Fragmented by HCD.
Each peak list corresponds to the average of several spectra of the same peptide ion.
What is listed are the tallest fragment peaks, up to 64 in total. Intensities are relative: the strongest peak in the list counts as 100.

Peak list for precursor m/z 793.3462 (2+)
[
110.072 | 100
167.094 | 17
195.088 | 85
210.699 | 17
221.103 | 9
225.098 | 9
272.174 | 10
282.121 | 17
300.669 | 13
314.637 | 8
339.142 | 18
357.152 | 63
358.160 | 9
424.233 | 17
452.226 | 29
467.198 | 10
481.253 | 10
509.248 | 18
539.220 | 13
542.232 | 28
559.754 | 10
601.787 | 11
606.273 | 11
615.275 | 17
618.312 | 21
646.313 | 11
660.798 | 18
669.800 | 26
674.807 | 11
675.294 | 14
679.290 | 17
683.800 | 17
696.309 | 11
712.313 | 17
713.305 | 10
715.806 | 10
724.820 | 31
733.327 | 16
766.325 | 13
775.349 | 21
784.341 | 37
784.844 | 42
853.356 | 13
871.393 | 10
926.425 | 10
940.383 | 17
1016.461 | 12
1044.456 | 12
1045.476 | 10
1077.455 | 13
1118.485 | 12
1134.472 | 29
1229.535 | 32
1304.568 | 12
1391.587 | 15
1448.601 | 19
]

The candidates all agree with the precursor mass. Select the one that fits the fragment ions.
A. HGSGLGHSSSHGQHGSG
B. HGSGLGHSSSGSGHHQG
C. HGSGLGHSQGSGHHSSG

A
Matching the b and y ions to the spectrum gives 26 for A, 19 for B and 18 for C.

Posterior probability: 99%
Annotated peaks:
110.07 imm. H
167.09 a2
195.09 b2
225.10 internal HS
282.12 b3
339.14 b4
357.15 y4
358.16 b8-18^2
424.23 a5
452.23 b5
467.20 y5-18
481.25 a6
509.25 b6
539.22 y11^2
542.23 y6
606.27 b13-18^2
615.28 b13^2
618.31 a7
646.31 b7
674.81 b14-18^2
675.29 b14-17^2
679.29 y7
683.80 b14^2
696.31 y15^2
712.31 b15^2
715.81 y16-18^2
724.82 y16^2
733.33 b8
766.33 y8
784.34 p-18^2
784.84 p-17^2
853.36 y9
940.38 y10
1016.46 a11
1044.46 b11
1045.48 b11+i
1077.46 y11
1134.47 y12
1229.54 b13
1304.57 y14
1391.59 y15
1448.60 y16